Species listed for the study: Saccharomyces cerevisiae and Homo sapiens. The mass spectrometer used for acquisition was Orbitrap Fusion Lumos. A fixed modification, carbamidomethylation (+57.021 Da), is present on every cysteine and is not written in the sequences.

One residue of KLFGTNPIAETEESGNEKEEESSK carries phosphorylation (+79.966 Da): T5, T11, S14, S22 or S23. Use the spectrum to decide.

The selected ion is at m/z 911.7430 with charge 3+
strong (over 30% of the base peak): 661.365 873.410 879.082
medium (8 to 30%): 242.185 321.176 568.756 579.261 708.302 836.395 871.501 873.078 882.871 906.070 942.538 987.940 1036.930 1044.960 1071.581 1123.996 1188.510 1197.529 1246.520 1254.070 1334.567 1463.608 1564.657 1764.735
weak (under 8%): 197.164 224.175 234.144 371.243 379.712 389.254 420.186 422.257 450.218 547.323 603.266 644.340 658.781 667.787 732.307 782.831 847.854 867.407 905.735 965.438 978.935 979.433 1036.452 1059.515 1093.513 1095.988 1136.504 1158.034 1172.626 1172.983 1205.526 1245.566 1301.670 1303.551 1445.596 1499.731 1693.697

With the modification at S14, the peptide reads KLFGTNPIAETEES(+79.97)GNEKEEESSK. The fragment evidence, b11 at 1172.626 and b12 at 1301.670, agrees with S14 but not with T11. y3 at 321.176, y5 at 579.261 and y6 at 708.302 can be explained by S14 but not by S22. For b6 at 661.365, b8 at 871.501 and b10 at 1071.581, S14 gives a match and placement on T5 gives none.

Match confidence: 99%
Peaks accounted for:
prec-H3PO4+++ 879.082
b6 661.365
y18-H3PO4++ 987.940
y22-H3PO4++ 1197.529
y3 321.176
b8 871.501
y21-H3PO4++ 1123.996
prec-NH3+++ 906.070
y12-H3PO4 1334.567
b10 1071.581
y18++ 1036.930
b9 942.538
y23-H3PO4++ 1254.070
y7 836.395
y22++ 1246.520
y6 708.302
y14-H3PO4 1564.657
y16-H3PO4++ 882.871
b2 242.185
y5 579.261
y10++ 568.756
y16-H3PO4 1764.735
y19-H3PO4++ 1044.960
y13-H3PO4 1463.608
y4 450.218
y12-H3PO4++ 667.787
prec-H2O+++ 905.735
b6-NH3 644.340
y15-H3PO4 1693.697
y2 234.144
b12 1301.670
y10 1136.504
y14-H3PO4++ 782.831
y8 965.438
y11-H3PO4++ 603.266
y11-H3PO4 1205.526
b11 1172.626
b3 389.254
b5 547.323
y21++ 1172.983
b14-H3PO4 1499.731
y13-H3PO4++ 732.307
b7++ 379.712
b21-H3PO4++ 1158.034
b3-H2O 371.243
b2-H2O 224.175
int. FGTN 420.186
b20-H3PO4++ 1093.513